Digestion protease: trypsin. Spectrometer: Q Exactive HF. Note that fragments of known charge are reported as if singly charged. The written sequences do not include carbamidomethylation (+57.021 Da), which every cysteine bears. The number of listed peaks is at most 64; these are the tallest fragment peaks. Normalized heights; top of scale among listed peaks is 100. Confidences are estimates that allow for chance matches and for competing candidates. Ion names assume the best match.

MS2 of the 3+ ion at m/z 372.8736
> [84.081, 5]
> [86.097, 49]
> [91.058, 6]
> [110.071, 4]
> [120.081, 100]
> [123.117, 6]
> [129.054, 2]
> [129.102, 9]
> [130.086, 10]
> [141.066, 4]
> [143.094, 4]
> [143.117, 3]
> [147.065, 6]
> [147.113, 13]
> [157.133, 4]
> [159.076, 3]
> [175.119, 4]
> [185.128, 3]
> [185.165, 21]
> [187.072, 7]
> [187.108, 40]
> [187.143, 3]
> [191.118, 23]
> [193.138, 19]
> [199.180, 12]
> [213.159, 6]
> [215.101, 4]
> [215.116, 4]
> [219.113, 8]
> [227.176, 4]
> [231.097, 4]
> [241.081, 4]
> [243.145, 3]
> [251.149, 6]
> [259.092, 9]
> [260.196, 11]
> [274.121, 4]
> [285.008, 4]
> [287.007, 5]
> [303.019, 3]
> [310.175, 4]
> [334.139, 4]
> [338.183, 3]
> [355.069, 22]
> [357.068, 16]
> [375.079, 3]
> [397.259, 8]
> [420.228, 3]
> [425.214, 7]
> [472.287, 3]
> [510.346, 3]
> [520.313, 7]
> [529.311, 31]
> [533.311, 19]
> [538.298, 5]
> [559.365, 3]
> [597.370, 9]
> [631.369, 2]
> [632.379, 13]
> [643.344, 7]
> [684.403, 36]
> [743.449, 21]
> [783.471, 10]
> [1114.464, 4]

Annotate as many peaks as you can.
147.113 = y_1+ +K, 260.196 = y_2+ +L, 397.259 = y_3+ +H, 597.370 = y_5+ +SI, 684.403 = y_6+ +S, 783.471 = y_7+ +V, 219.113 = b_2+ +FA, 334.139 = b_3+ +D, 129.102 = y_1-H2O+, 130.086 = y_1-NH3+, 191.118 = a_2+, 159.076 = internal-AD-CO, 187.072 = internal-AD, 187.108 = internal-VS, 215.101 = internal-DV, 251.149 = internal-IH, 338.183 = internal-SIH, 425.214 = internal-SSIH, 84.081 = imm(K-NH3), 86.097 = imm(L/I), 110.071 = imm(H), 120.081 = imm(F)

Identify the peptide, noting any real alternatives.
FADVSSIHLK (confidence 99%)

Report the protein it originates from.
Uricase (At2g26230, O04420), residues 252 to 261; the same sequence is also encoded elsewhere (other genes: 3).

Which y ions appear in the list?
y1, y2, y3, y5, y6 and y7.

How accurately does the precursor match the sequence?
Error in ppm: +1.3 (calculated m/z 372.8731).

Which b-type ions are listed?
b2 and b3.